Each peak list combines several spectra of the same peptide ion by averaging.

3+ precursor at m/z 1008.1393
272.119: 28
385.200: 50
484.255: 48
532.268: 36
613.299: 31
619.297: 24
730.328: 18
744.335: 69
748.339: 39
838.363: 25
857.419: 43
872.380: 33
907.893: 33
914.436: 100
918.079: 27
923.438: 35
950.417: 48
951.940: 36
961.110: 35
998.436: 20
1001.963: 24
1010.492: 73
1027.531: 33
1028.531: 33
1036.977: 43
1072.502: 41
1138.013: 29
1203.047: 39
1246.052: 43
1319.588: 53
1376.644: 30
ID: AAELFSEMAATGHTADASAYLGLMEAHTR
Chance of being right: 0.90
Formula: C129H200N36O44S2 | Theoretical neutral mass: 3021.3961 Da | Matched intensity: 79% | Bond coverage: 13 of 28
Matched peaks: 914.436 = y8, 1010.492 = y9-NH3, 744.335 = y6, 1319.588 = y25^2, 385.200 = b4, 950.417 = b9, 484.255 = y4, 1036.977 = y20^2, 1246.052 = y24^2, 857.419 = y7, 1072.502 = y21^2, 748.339 = b7, 532.268 = b5, 907.893 = b19-H2O^2, 872.380 = b18-H2O^2, 1028.531 = y9+i, 1027.531 = y9, 613.299 = y5, 1138.013 = y22^2, 272.119 = b3, 619.297 = b6, 998.436 = b20^2, 730.328 = b7-H2O

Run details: The material is from Zea mays. Peptide fragmentation: CID.